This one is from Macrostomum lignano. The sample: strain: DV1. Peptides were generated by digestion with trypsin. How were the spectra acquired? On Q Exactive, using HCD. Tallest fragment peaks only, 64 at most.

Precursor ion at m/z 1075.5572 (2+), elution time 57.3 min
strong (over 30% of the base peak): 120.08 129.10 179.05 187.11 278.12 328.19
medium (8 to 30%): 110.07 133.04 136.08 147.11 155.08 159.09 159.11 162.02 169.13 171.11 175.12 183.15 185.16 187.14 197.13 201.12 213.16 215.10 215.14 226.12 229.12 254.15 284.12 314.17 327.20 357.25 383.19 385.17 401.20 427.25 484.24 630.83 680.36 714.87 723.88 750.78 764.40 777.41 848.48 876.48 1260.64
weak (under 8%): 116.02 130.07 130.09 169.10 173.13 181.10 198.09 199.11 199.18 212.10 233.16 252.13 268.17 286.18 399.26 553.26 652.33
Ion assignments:
179.05  y(1)+
278.12  y(2)+
120.08  imm(F)
328.19  int. VDL
187.11  int. VS
876.48  b(8)+
159.11  int. VS-CO
201.12  int. DL-CO
714.87  b(14)-H2O++
254.15  b(3)-H2O+
385.17  int. PTAD
215.14  b(2)+
229.12  int. DL
777.41  b(7)+
1260.64  b(12)+
187.14  a(2)+
401.20  int. DVSV
484.24  int. PTADV
723.88  b(14)++
314.17  int. VVD
680.36  b(13)++
630.83  b(12)++
197.13  b(2)-H2O+
185.16  int. LV-CO
133.04  imm(C(cam))
213.16  int. LV
848.48  a(8)+
427.25  int. VVDL
215.10  int. DV
764.40  b(15)-H2O++
171.11  int. PT-CO
199.11  int. PT
169.10  int. VS-H2O
268.17  int. VSV-H2O
286.18  int. VSV
181.10  int. PT-H2O
Candidate sequences:
- LTGMAFRVPTADVSVVDLVC[Carbamidomethyl] (confidence 90%)
Chemical formula: C94H156N24O29S2
Theoretical neutral mass: 2149.0911 Da
Precursor mass error: +4.0 ppm
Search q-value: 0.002
Neutral mass: 2149.100 Da
Specificity: one end was not made by the enzyme
Order not shown by the fragments: L1-T2, G3-R7, P9-D12, V15-L18